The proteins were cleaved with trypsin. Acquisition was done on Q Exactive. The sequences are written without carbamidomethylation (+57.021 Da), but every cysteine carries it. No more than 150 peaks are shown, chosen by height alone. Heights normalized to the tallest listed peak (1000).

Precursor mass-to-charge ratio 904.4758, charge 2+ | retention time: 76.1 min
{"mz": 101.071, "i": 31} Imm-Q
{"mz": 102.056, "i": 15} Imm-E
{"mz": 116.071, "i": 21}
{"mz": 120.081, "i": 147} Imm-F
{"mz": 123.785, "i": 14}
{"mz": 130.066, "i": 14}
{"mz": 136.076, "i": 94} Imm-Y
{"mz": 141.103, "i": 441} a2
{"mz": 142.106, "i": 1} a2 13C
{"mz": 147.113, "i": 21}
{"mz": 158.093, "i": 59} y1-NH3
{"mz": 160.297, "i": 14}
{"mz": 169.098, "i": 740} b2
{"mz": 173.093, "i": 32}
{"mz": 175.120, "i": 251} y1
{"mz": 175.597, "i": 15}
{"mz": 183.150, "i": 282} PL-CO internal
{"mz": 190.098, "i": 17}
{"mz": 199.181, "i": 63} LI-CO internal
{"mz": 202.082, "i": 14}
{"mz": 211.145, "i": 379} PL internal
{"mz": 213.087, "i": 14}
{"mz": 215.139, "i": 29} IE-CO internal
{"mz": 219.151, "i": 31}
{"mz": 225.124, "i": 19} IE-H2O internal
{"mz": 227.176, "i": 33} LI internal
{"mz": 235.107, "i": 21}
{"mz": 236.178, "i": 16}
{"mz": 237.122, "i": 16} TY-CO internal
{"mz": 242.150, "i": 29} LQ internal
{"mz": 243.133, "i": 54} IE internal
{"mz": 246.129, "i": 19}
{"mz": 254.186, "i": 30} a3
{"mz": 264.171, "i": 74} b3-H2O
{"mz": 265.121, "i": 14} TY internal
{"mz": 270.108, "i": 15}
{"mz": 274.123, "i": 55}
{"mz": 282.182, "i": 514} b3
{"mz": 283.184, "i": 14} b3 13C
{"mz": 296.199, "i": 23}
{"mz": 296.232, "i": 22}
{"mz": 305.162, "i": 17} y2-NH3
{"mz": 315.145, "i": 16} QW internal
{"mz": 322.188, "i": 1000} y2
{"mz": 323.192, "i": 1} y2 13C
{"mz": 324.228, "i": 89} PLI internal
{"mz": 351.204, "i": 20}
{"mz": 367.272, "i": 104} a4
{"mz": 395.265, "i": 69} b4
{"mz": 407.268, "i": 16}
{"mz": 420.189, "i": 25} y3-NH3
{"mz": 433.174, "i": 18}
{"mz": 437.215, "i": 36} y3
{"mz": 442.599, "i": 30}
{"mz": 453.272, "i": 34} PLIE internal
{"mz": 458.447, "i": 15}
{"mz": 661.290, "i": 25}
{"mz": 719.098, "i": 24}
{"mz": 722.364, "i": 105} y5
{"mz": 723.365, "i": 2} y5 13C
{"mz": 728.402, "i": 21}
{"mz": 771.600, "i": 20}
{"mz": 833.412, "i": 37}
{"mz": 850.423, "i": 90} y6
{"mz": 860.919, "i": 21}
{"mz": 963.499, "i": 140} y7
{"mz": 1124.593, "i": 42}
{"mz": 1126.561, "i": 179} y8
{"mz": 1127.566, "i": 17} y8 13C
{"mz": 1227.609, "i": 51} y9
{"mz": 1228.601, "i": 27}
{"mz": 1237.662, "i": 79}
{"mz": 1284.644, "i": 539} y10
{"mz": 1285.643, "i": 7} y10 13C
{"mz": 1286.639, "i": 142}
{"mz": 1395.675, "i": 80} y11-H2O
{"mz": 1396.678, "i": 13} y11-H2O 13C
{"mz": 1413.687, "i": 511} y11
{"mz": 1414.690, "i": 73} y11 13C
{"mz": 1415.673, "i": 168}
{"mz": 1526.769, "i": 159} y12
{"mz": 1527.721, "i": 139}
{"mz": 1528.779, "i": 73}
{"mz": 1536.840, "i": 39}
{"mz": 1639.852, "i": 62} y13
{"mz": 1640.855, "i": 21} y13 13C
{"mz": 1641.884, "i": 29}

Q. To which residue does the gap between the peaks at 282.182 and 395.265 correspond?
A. The residue matching the gap of 113.083 is leucine or isoleucine (L/I), residue mass 113.084.

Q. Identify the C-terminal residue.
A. R, that is, arginine.

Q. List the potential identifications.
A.
1. APLIEGTYLQWVDFR	firm, 99%

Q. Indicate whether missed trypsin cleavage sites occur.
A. It has none.

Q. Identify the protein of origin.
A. cysteine-S-conjugate beta-lyase (FUT82_15185, A0AAE6M9F7, Treponema phagedenis), residues 319 to 333 (other genes whose proteins hold it: 1).